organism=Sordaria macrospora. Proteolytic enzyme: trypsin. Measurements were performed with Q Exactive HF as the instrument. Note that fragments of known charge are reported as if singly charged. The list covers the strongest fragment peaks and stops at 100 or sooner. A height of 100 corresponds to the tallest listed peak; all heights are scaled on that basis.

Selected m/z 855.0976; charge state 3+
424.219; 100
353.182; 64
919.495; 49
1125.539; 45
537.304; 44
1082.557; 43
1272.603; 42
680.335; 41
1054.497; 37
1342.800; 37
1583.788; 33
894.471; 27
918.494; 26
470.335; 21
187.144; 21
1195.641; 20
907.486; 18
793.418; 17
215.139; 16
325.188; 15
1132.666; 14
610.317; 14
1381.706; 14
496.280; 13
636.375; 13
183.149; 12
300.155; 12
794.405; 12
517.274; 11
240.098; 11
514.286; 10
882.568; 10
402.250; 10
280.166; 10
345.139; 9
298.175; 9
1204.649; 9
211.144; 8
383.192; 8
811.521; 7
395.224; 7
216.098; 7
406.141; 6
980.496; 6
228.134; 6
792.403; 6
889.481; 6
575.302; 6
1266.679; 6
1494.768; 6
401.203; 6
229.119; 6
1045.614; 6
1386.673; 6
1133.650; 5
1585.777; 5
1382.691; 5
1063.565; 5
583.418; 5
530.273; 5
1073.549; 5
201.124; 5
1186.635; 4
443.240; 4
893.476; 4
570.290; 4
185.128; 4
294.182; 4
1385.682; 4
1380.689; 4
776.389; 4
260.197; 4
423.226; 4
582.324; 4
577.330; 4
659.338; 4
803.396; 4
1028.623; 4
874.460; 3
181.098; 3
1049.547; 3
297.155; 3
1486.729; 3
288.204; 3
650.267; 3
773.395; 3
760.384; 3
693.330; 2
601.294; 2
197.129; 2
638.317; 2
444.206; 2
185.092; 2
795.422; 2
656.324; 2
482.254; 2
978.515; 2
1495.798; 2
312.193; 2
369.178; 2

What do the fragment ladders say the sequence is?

Precursor (3+) at m/z 855.0976: neutral mass 2562.271 Da.

y ladder from the C-terminus, baseline water + proton = 19.018:
y2 288.204: +269.186 = a mass that would fit L/I + R
y3 402.250: +114.046 = N
y4 517.274: +115.024 = D
y5 680.335: +163.061 = Y
y6 793.418: +113.083 = L/I
y7 894.471: +101.053 = T
y8 1054.497: +160.026 = C(+57.02)
y9 1125.539: +71.042 = A
y10 1272.603: +147.064 = F
y11 1385.682: +113.079 = L/I
y12 1486.729: +101.047 = T
y13 1583.788: +97.059 = P
Step from the last y ion to MH+: 979.49 = a gap that this step does not resolve

Stepping through the b ions from the N-terminus, beginning from a proton (1.007):
b? 240.098: +239.091 = a gap that this step does not resolve
b? 353.182: +113.084 = L/I
b? 424.219: +71.037 = A
b? 537.304: +113.085 = L/I
b? 636.375: +99.071 = V
b? 980.496: +344.121 = a gap that this step does not resolve

Partial sequence: <gap 239.091>LALV<gap 344.121>PTLFAC(cam)TLYDN<gap 269.186>. Any L could be I.

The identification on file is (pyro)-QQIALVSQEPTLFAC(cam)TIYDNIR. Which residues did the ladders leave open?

Gap 239.091 -> (pyro)-QQ (239.091)
Gap 344.121 -> SQE (344.133)
Gap 269.186 -> IR (269.185)
Calculated mass 2562.279 Da; observed 2562.271 Da.

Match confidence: secure
Fragment annotation: y2 = 288.204; y3 = 402.250; y4 = 517.274; y5 = 680.335; y6 = 793.418; y7 = 894.471; y8 = 1054.497; y9 = 1125.539; y10 = 1272.603; y11 = 1385.682; y12 = 1486.729; y13 = 1583.788; y13++ = 792.403; b2 = 240.098; b3 = 353.182; b4 = 424.219; b5 = 537.304; b6 = 636.375; b9 = 980.496; y6-NH3 = 776.389; a3 = 325.188; internal-IA = 185.128; internal-TL-CO = 187.144; internal-TL-H2O = 197.129; internal-TL = 215.139; internal-SQ = 216.098; internal-NI = 228.134; internal-PTL-H2O = 294.182; internal-PTL = 312.193; internal-SQE = 345.139; internal-VSQE = 444.206